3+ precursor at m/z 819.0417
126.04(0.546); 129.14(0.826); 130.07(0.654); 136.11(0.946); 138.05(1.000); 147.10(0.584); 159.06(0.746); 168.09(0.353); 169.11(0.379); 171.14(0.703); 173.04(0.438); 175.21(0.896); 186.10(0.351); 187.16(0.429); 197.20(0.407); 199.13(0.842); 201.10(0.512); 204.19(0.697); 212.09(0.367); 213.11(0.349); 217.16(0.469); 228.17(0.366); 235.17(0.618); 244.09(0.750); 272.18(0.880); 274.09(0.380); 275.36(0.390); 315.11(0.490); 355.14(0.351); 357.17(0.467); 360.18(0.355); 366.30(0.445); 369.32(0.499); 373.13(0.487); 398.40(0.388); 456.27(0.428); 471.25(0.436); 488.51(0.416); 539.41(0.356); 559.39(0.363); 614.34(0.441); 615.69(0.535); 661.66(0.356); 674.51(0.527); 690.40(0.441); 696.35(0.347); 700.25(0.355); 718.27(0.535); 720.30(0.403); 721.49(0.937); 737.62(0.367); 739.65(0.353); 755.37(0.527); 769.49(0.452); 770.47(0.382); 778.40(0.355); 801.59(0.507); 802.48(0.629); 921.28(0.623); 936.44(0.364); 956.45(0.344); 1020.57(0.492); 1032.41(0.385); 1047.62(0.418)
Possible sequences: none found
Precursor neutral mass: 2454.103 Da

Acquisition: Organism(s): Mus musculus. Spectrometer: Orbitrap Fusion Lumos. Fragment masses are of low resolution, good to about 0.5 m/z.